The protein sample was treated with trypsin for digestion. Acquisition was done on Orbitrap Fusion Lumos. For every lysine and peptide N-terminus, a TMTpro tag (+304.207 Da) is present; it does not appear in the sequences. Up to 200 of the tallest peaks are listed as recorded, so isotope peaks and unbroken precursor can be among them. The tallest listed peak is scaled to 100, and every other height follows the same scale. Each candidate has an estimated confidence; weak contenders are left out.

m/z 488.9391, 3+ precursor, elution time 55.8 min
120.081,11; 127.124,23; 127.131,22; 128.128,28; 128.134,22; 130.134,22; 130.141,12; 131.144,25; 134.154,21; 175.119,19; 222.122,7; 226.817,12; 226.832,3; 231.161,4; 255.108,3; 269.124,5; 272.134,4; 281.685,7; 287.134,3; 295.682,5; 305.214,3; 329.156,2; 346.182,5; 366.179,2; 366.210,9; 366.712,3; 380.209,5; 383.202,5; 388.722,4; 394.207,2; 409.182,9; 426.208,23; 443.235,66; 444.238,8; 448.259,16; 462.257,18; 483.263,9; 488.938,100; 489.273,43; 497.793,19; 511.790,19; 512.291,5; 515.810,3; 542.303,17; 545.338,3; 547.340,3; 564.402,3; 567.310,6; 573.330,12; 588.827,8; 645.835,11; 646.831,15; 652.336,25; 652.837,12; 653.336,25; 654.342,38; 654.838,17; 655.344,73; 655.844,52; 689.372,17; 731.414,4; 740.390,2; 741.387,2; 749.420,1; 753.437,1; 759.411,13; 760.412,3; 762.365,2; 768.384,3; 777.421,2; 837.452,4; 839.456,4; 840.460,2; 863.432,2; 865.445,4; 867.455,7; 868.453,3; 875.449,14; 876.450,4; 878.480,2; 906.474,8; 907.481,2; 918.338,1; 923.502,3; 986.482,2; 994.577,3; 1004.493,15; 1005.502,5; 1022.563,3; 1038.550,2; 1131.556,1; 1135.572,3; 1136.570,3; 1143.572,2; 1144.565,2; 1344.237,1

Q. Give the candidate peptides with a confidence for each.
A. REWFVPGNR
P(correct): 99%

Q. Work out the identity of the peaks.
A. precursor(3+) (488.938); y4 (443.235); precursor(3+) 13C (489.273); tag reporter (128.128); tag reporter (131.144); tag reporter (127.124); y4-17 (426.208); tag reporter (127.131); tag reporter (128.134); tag reporter (130.134); tag reporter (134.154); b5(2+) (511.790); y1 (175.119); b4(2+) (462.257); y6 (689.372); y5 (542.303); y8 (1004.493); y7 (875.449); b3-17 (759.411); tag reporter (130.141); b2-17 (573.330); imm(F) (120.081); precursor-17(3+) (483.263); b4-17 (906.474); b7(2+) (588.827); y4 13C (444.238); y4(2+) (222.122); y3 (346.182); b2(2+) (295.682); y8 13C (1005.502); internal PGN (269.124); b3-17(2+) (380.209); b5(2+) 13C (512.291); b1(2+) (231.161); y2-17 (272.134); y7 13C (876.450); b3(2+) (388.722); b4 (923.502); b3-17 13C (760.412); cleaved tag (305.214); y8-18 (986.482); y3-17 (329.156); b4-17 13C (907.481)

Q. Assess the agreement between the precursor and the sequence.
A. The computed m/z is 488.9392; the error is therefore -0.2 ppm.